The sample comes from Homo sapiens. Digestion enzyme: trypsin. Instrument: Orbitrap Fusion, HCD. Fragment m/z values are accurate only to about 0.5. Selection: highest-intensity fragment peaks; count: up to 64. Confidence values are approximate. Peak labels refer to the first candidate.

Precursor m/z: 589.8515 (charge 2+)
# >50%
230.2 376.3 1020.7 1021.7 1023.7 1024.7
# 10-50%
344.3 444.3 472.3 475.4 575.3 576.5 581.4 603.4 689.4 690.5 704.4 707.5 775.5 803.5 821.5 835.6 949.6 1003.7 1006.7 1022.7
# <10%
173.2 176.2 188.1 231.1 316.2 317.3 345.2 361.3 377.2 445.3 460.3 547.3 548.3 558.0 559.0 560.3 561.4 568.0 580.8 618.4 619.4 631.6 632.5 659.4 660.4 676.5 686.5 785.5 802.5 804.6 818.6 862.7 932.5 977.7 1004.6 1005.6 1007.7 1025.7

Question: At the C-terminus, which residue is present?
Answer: That is lysine (K).

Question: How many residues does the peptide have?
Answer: 7 residues in total.

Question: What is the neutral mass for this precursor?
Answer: (m/z − 1.00728) × 2 = 1177.688 Da.

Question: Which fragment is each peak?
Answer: y1+ +K(tmt) 376.3, y3+ +QV 603.4, y6+ +GGT 818.6, b1+ +(tmt)-M 361.3, b4+ +GGT 576.5, b6+ +QV 803.5, b6-H2O+ 785.5, a5+ 676.5, a6+ 775.5, y2+ or b3+ 475.4, b5+ or y4+ 704.4, y1+ iso1 377.2, b6+ iso1 804.6

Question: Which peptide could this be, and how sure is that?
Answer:
1. (tmt)-MGGTQVK(tmt) | probable

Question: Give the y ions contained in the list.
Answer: y1, y3 and y6.

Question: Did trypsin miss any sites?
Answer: None.